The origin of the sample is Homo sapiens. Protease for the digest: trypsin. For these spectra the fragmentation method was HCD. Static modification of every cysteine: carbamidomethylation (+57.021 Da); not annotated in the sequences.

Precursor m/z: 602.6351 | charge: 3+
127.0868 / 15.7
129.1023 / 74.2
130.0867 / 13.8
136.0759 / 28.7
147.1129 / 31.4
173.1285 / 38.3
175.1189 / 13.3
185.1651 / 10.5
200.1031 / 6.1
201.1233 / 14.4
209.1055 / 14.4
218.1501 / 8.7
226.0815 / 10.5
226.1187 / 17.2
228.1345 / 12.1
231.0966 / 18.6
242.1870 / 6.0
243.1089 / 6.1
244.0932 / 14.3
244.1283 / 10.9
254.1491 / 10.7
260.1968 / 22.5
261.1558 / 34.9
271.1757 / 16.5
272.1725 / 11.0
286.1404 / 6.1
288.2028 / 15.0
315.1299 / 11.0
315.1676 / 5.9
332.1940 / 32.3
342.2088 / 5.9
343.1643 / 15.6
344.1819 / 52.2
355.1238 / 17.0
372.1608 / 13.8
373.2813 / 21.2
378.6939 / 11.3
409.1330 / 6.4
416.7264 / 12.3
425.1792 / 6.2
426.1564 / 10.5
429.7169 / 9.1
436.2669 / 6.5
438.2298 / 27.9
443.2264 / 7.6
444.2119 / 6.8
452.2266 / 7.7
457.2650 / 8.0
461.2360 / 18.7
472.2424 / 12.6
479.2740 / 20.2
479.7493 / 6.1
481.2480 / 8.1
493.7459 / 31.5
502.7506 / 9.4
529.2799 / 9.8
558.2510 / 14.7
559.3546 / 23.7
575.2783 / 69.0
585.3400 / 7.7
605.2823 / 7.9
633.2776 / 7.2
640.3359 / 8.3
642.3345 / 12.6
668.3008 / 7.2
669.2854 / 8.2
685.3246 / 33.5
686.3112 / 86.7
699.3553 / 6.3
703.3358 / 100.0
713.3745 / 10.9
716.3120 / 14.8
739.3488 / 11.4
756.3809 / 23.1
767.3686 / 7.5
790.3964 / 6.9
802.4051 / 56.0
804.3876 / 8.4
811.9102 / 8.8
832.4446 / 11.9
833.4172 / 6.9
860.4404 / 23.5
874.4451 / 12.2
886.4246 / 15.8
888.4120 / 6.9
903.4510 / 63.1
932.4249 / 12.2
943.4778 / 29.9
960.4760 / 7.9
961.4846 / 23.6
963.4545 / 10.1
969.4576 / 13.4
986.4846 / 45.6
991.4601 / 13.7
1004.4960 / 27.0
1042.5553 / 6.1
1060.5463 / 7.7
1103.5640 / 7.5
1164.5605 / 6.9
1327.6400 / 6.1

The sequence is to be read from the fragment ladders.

Charge 3+ and m/z 602.6351 put the neutral mass of the precursor at 1804.883 Da.

y series, read from the C-terminus, starting from water plus a proton (19.018):
y1 147.1129: +128.0951 = K
y2 261.1558: +114.0429 = N
y3 332.1940: +71.0382 = A
y4 461.2360: +129.0420 = E
y5 575.2783: +114.0423 = N
y6 703.3358: +128.0575 = Q
y7 802.4051: +99.0693 = V
y(n) 1164.5605: +362.1554 = an open gap
y(n) 1327.6400: +163.0795 = Y
Beyond the last y ion, up to the whole peptide (MH+): 478.25 = an open gap

b series, read from the N-terminus, starting from a proton (1.007):
b(n) 271.1757: +270.1684 = an open gap
b(n) 342.2088: +71.0331 = A
b(n) 479.2740: +137.0652 = H
b(n) 642.3345: +163.0605 = Y
b(n) 699.3553: +57.0208 = G
b(n) 756.3809: +57.0256 = G
b(n) 903.4510: +147.0701 = F
b(n) 1004.4960: +101.0450 = T
b(n) 1103.5640: +99.0680 = V

So far the sequence reads [270.1684 Da]AHYGGFTVQNEANK, with masses in place of the unread parts.

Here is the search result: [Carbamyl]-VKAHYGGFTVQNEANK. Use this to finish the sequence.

Gap 270.1684 -> [Carbamyl]-VK (270.169)
Total: 1804.886 Da calculated, 1804.883 Da from the precursor.

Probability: 99%
Peak annotations: {"y1": 147.1129, "y2": 261.1558, "y3": 332.1940, "y4": 461.2360, "y5": 575.2783, "y6": 703.3358, "y7": 802.4051, "y11": 1164.5605, "y12": 1327.6400, "b2": 271.1757, "b3": 342.2088, "b4": 479.2740, "b5": 642.3345, "b6": 699.3553, "b7": 756.3809, "b7 2+": 378.6939, "b8": 903.4510, "b8 2+": 452.2266, "b9": 1004.4960, "b9 2+": 502.7506, "b10": 1103.5640, "y1-H2O": 129.1023, "y1-NH3": 130.0867, "y2-NH3": 244.1283, "y3-NH3": 315.1676, "y4-H2O": 443.2264, "y4-NH3": 444.2119, "y5-NH3": 558.2510, "y6-H2O": 685.3246, "y6-NH3": 686.3112, "y6-H2O 2+": 343.1643, "b2-NH3": 254.1491, "b2-H2O 2+": 127.0868, "b7-NH3": 739.3488, "b8-NH3": 886.4246, "b9-H2O": 986.4846, "b9-H2O 2+": 493.7459, "int(TV-CO)": 173.1285, "int(TV)": 201.1233, "int(AH)": 209.1055, "int(NE-H2O)": 226.0815, "int(VQ)": 228.1345, "int(QN)": 243.1089, "int(NE)": 244.0932, "int(NEA)": 315.1299, "int(YGGF)": 425.1792, "imm Y": 136.0759}